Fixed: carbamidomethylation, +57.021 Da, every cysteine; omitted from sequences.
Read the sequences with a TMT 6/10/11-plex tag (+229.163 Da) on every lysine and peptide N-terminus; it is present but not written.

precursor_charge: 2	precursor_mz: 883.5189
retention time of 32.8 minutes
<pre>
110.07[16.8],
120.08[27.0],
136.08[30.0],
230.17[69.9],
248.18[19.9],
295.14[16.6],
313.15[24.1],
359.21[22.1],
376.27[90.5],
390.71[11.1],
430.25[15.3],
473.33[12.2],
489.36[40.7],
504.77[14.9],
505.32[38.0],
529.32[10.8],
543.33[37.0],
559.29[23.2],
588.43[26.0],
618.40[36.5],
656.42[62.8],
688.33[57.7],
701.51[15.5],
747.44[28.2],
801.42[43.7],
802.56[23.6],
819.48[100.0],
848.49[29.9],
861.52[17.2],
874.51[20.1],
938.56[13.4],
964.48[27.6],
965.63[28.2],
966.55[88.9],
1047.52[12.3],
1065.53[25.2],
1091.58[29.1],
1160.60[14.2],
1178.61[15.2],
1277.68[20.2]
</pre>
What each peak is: [(376.27, "y1"), (230.17, "whole tag"), (688.33, "b4"), (801.42, "b5"), (489.36, "y2"), (136.08, "imm(Y)"), (965.63, "y6"), (964.48, "b6"), (588.43, "y3"), (1065.53, "b7"), (802.56, "y5"), (559.29, "b3"), (359.21, "b1"), (1277.68, "b9"), (874.51, "precursor-H2O²⁺"), (701.51, "y4"), (430.25, "b2"), (1178.61, "b8"), (1160.60, "b8-H2O"), (1047.52, "b7-H2O")]
Possible peptides:
1) EAEEIYTLVLK, confident, 99%
Formula: C76[13C]8H138N14[15N]2O24 | Matched intensity: 49% | Backbone bonds with an ion: 10 of 10 | Source protein: Xaa-Pro aminopeptidase (CTHT_0024740, G0S5L9) | Position in protein: 342-352 | Species: Chaetomium thermophilum | Measured neutral mass: 1765.023 Da

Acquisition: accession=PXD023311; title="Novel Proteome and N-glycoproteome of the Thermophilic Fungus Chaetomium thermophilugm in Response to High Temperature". Species: Thermochaetoides thermophila. Sample details: strain: CGMCC 3.17990; material: mycelium; medium: CCM medium; time: 3 days growth; temperature: 30, 50 and 55 °C mixed in one TMT set; fraction: 16. Cleaved with trypsin. The instrument in this experiment was Q Exactive Plus; ions were fragmented by HCD.